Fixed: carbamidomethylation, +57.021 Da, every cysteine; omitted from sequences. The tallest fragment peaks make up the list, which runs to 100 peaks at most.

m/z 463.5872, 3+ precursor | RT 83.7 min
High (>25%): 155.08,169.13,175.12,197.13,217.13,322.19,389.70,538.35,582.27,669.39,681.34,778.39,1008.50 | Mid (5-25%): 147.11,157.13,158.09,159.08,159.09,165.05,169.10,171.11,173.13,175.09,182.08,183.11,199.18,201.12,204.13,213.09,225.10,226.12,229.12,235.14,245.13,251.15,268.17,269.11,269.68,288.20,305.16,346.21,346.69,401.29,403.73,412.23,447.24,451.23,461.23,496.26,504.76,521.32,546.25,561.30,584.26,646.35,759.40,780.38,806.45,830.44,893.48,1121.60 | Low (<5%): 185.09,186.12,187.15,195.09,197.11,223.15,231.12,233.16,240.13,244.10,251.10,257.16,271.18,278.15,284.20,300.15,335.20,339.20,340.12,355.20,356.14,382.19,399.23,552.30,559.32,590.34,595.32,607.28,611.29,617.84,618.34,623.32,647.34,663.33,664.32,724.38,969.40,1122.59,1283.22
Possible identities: {"PGLIDSHMHIIR": "99%"}
Monoisotopic mass: 1387.7394 Da; Explained intensity: 36%; Backbone bonds with an ion: 11 of 11; Protein match: Amidohydrolase 3 domain-containing protein (Rmet_5313, Q1LCF4); Residues: 63-74; Species: Cupriavidus metallidurans; Neutral mass: 1387.740 Da
Annotation: 175.12 -> y1, 538.35 -> y4, 155.08 -> b2, 669.39 -> y5, 1008.50 -> y8, 447.24 -> y7(2+), 893.48 -> y7, 561.30 -> y9(2+), 401.29 -> y3, 403.73 -> y6(2+), 268.17 -> b3, 806.45 -> y6, 288.20 -> y2, 646.35 -> y11(2+), 504.76 -> y8(2+), 158.09 -> y1-17, 412.23 -> y10(3+), 1121.60 -> y9, 269.68 -> y4(2+), 521.32 -> y4-17, 340.12 -> internal DSH, 284.20 -> internal GLI, 271.18 -> y2-17, 618.34 -> y10(2+) M+1, 617.84 -> y10(2+), 552.30 -> y9-18(2+), 335.20 -> y5(2+), 356.14 -> internal SHM

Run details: The origin of the sample is Cupriavidus metallidurans CH34. The sample: medium: Tris-buffered mineral salt medium with sodium gluconate. Proteolysis: trypsin. Setup: Orbitrap Exploris 480, HCD.